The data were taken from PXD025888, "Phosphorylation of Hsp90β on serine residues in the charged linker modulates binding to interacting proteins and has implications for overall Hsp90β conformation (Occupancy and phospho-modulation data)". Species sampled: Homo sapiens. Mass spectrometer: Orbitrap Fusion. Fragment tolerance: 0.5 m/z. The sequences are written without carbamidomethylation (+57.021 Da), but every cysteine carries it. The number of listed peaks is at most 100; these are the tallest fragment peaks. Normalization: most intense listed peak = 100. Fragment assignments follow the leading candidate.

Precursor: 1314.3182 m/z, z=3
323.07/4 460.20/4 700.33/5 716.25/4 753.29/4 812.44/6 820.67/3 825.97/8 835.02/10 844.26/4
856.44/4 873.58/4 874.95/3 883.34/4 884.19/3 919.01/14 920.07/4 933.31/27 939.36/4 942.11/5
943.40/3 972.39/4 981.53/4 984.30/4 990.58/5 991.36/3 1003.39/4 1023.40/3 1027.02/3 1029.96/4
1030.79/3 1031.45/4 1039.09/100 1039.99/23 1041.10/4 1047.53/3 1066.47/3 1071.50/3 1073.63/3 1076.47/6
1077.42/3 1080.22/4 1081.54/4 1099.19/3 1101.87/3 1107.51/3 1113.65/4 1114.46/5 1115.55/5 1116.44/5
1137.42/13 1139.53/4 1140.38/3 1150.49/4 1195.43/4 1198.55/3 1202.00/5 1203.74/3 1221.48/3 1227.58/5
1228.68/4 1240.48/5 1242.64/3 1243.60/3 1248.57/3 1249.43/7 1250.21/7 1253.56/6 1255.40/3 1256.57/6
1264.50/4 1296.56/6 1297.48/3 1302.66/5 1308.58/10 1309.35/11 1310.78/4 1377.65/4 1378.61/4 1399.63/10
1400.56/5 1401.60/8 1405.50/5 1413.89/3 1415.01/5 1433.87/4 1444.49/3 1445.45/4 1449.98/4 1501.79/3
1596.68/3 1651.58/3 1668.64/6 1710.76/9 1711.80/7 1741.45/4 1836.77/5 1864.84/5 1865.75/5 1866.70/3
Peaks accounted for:
753.29: y7
939.36: y9 +GE
1076.47: y10 +H
1302.66: y12 +LL
1399.63: y13 +P
1710.76: y16 +PLT
1039.09: y20^2+
1137.42: y22^2+ +PV
1741.45: y34^2+
323.07: b3 +GQH
460.20: b4 +H
716.25: b6 +QQ
844.26: b7 +Q
972.39: b8 +Q
1114.46: b10 +AA
1444.49: b14
1668.64: b16 +SH
835.02: b16^2+
933.31: b18^2+ +PV
1501.79: b29^2+
1651.58: b16-NH3
825.97: b16-H2O^2+
1308.58: p-H2O^3+
1077.42: y10 isotope
1400.56: y13 isotope
1711.80: y16 isotope
Putative IDs:
#1 GQHHQQQQAAGGSESHPVPPTAPLTPLLHGEGASQQPR(+10.01), probability 99%
Modifications: a heavy SILAC label on R38
Elemental formula: C161[13C]6H260N52[15N]4O55
Calculated monoisotopic mass: 3939.9352 Da
Error: -0.6 ppm
Intensity explained: 44%
Bonds covered: 15 of 37
Observed mass: 3939.933 Da
Stretches of unproven order: G1-H3, G11-E14, S15-H16, P17-V18, P19-A22, P23-T25, G30-E31, G32-R38